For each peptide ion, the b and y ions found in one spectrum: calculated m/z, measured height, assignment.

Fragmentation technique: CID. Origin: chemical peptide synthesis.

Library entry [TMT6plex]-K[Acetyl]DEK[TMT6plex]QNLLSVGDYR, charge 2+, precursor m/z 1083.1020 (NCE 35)
1828.022 100 b12 | 825.954 58 y12 2+ | 338.182 52 y2 | 515.303 22 b2 | 914.514 20 b12 2+ | 1469.873 18 b8 | 1650.901 15 y12 | 696.331 14 y6 | 761.433 14 y11 2+ | 996.046 12 b13 2+ |
1036.542 12 y9 | 1356.789 12 b7 | 809.415 11 y7 | 1001.603 10 b4 | 1521.859 10 y11 | 678.898 9 b7 2+ | 1129.662 9 b5 | 1655.973 9 b10 | 778.956 8 b9 2+ | 1243.705 8 b6 |
883.468 7 y13 2+ | 922.499 7 y8 | 1991.085 7 b13 | 644.345 6 b3 | 1164.601 6 y10 | 400.276 5 b1 | 735.440 5 b8 2+ | 828.490 5 b10 2+ | 1765.928 5 y13 | 510.231 4 y4 |
857.001 4 b11 2+ | 1556.905 4 b9 | 609.299 3 y5 | 1712.995 2 b11

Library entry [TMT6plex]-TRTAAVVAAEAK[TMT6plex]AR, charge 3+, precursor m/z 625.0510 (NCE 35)
850.017 100 b13 2+ | 603.414 76 y3 | 337.729 69 y4 2+ | 814.498 69 b12 2+ | 500.311 58 b8 2+ | 464.793 38 b7 2+ | 600.351 38 b10 2+ | 535.830 36 b9 2+ | 829.509 31 b6 | 607.875 27 y10 2+ |
693.917 27 y12 2+ | 874.531 27 y6 | 415.258 22 b6 2+ | 674.451 22 y4 | 473.288 20 y7 2+ | 928.578 20 b7 | 945.568 20 y7 | 643.393 18 y11 2+ | 803.494 18 y5 | 1199.695 18 b10 |
487.319 13 b2 | 522.822 13 y8 2+ | 402.250 11 y5 2+ | 437.769 11 y6 2+ | 572.356 11 y9 2+ | 588.367 11 b3 | 635.869 11 b11 2+ | 771.968 11 y13 2+ | 365.724 9 b5 2+ | 730.441 9 b5 |
1044.636 9 y8 | 999.615 7 b8 | 330.206 4 b4 2+ | 331.218 4 b1 | 659.404 4 b4 | 1070.652 4 b9 | 244.163 2 b2 2+ | 246.156 2 y2

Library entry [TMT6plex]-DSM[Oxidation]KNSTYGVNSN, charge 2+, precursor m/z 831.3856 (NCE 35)
765.359 100 b12 2+ | 1328.635 95 b10 | 1172.546 79 b8 | 1009.482 42 b7 | 721.843 38 b11 2+ | 664.821 33 b10 2+ | 615.775 32 y11 2+ | 653.289 31 y6 | 490.226 19 y5 | 334.136 17 y3 |
707.360 15 b4 | 821.402 14 b5 | 1229.567 13 b9 | 908.435 12 b6 | 345.197 10 b1 | 955.412 9 y9 | 754.337 8 y7 | 1230.542 8 y11 | 586.776 5 b8 2+ | 1317.574 5 y12 |
432.229 3 b2 | 433.204 3 y4 | 454.721 3 b6 2+ | 659.291 3 y12 2+ | 579.265 2 b3 | 841.369 2 y8 | 1442.678 2 b11

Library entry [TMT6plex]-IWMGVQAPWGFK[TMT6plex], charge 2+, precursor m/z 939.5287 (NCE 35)
863.498 100 y5 | 1015.560 51 b7 | 816.464 30 b5 | 1218.683 29 y9 | 717.396 26 b4 | 944.523 26 b6 | 580.366 23 y3 | 1535.803 21 y11 | 529.334 20 b2 | 660.374 20 b3 |
1062.593 19 y7 | 1349.724 16 y10 | 343.254 14 b1 | 766.445 13 y4 | 376.276 12 y1 | 523.344 7 y2 | 1161.662 7 y8 | 581.335 5 y8 2+ | 1298.692 4 b9 | 1502.782 4 b11 |
1355.713 3 b10 | 768.405 2 y11 2+ | 1112.612 1 b8

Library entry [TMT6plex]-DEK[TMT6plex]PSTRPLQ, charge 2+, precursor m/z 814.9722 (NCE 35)
642.877 100 y9 2+ | 741.938 58 b9 2+ | 636.869 44 b7 2+ | 798.447 40 y7 | 578.356 28 y8 2+ | 831.498 21 b3 | 345.197 17 b1 | 1155.705 16 y8 | 1284.747 13 y9 | 474.240 12 b2 |
614.362 7 y5 | 685.396 6 b8 2+ | 357.213 4 y3 | 513.314 3 y4 | 701.394 3 y6 | 1116.630 3 b6 | 1272.731 3 b7 | 558.819 2 b6 2+ | 928.550 2 b4 | 1015.582 2 b5 |
508.295 1 b5 2+

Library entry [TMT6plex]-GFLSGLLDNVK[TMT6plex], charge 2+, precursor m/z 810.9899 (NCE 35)
589.387 100 y3 | 1032.593 94 b8 | 1074.636 30 y8 | 376.276 29 y1 | 547.344 24 b3 | 704.414 22 y4 | 434.260 21 b2 | 987.604 21 y7 | 691.398 20 b5 | 634.376 18 b4 |
917.566 18 b7 | 1245.704 18 b10 | 1146.636 13 b9 | 1187.720 13 y9 | 817.498 11 y5 | 475.344 9 y2 | 804.482 8 b6 | 287.192 6 b1 | 930.582 6 y6 | 1334.788 4 y10

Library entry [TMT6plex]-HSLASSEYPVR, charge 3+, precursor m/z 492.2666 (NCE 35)
471.248 100 b7 2+ | 319.695 63 b4 2+ | 534.303 63 y4 | 371.240 41 y3 | 552.780 40 b8 2+ | 284.176 30 b3 2+ | 663.346 27 y5 | 363.211 25 b5 2+ | 638.382 24 b4 | 567.345 22 b3 |
750.378 19 y6 | 837.410 19 y7 | 375.693 17 y6 2+ | 419.209 16 y7 2+ | 454.261 16 b2 | 367.229 14 b1 | 406.727 13 b6 2+ | 454.727 13 y8 2+ | 908.447 13 y8 | 650.840 11 b10 2+ |
175.119 8 y1 | 725.414 8 b5 | 267.655 6 y4 2+ | 227.634 5 b2 2+ | 511.269 5 y9 2+ | 186.124 3 y3 2+ | 274.187 3 y2 | 554.785 3 y10 2+ | 601.306 3 b9 2+ | 941.489 3 b7 |
332.177 2 y5 2+ | 812.446 2 b6

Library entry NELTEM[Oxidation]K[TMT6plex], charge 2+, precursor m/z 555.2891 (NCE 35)
523.311 100 y2 | 753.401 91 y4 | 433.746 67 y5 2+ | 357.177 56 b3 | 652.354 50 y3 | 376.276 35 y1 | 458.225 34 b4 | 866.485 34 y5 | 244.093 26 b2 | 587.267 13 b5 |
498.268 12 y6 2+ | 734.303 12 b6 | 377.204 11 y4 2+

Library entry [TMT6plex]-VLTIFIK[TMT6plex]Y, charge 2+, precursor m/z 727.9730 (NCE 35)
637.436 100 b7 2+ | 799.492 31 y4 | 1126.707 29 y7 | 1013.623 27 y6 | 539.339 23 y2 | 656.454 19 b4 | 329.239 18 b1 | 543.370 17 b3 | 442.323 16 b2 | 652.423 15 y3 |
803.523 15 b5 | 912.576 15 y5 | 916.607 10 b6 | 563.857 4 y7 2+ | 456.791 2 y5 2+ | 507.315 1 y6 2+

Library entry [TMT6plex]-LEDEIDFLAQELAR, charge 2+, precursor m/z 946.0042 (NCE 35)
587.324 100 b3 | 1304.684 75 y11 | 716.366 37 b4 | 1419.711 25 y12 | 829.450 24 b5 | 1091.546 23 b7 | 1204.630 22 b8 | 1062.558 21 y9 | 1175.642 21 y10 | 472.297 20 b2 |
1548.754 19 y13 | 687.378 16 y6 | 588.325 15 y10 2+ | 1275.667 13 b9 | 1532.768 12 b11 | 343.254 10 b1 | 800.462 9 y7 | 359.240 7 y3 | 1403.726 7 b10 | 1716.889 7 b13 |
616.341 4 y5 | 947.531 4 y8 | 1645.852 4 b12 | 488.283 3 y4

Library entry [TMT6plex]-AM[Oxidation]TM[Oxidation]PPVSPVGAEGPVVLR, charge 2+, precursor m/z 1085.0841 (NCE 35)
1473.842 100 y15 | 640.414 39 y6 | 1180.668 29 y12 | 1093.636 24 y11 | 696.326 23 b4 | 737.425 14 y15 2+ | 549.290 12 b3 | 897.515 12 y9 | 989.500 12 b7 | 1376.790 11 y14 |
1529.754 10 b13 | 1620.878 6 y16 | 861.466 5 y17 2+ | 448.243 4 b2 | 769.457 4 y7 | 1272.653 4 b10 | 1721.925 4 y17 | 996.584 3 y10 | 1279.737 3 y13 | 387.271 2 y3 |
486.340 2 y4 | 583.393 2 y5 | 793.379 2 b5 | 840.494 2 y8 | 890.431 2 b6 | 934.984 2 y18 2+ | 1400.712 2 b12 | 1586.776 2 b14 | 1868.961 2 y18 | 1995.049 2 b18 |
1329.674 1 b11

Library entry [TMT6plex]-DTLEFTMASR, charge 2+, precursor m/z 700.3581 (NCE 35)
688.371 100 b4 | 1055.519 86 y9 | 712.345 76 y6 | 345.197 67 b1 | 936.488 62 b6 | 835.440 48 b5 | 528.263 43 y9 2+ | 559.329 43 b3 | 841.387 43 y7 | 446.245 38 b2 |
954.471 38 y8 | 1138.565 33 b8 | 1067.528 29 b7 | 1225.597 24 b9 | 565.276 19 y5 | 464.229 14 y4

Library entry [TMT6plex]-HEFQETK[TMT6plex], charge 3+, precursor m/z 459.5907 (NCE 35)
386.203 100 b4 2+ | 477.323 49 y2 | 606.366 46 y3 | 643.340 37 b3 | 376.276 33 y1 | 322.174 20 b3 2+ | 496.272 19 b2 | 367.229 18 b1 | 501.248 17 b6 2+ | 441.250 12 y5 2+ |
771.399 7 b4 | 734.425 5 y4 | 239.165 4 y2 2+ | 248.639 4 b2 2+ | 303.687 1 y3 2+

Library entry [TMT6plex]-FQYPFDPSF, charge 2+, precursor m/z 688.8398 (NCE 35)
1027.509 100 b6 | 350.171 50 y3 | 668.361 38 b3 | 709.319 35 y6 | 912.482 14 b5 | 465.198 9 y4 | 505.297 7 b2 | 872.383 6 y7 | 377.239 4 b1 | 253.118 3 y2 |
1211.593 2 b8 | 1000.441 1 y8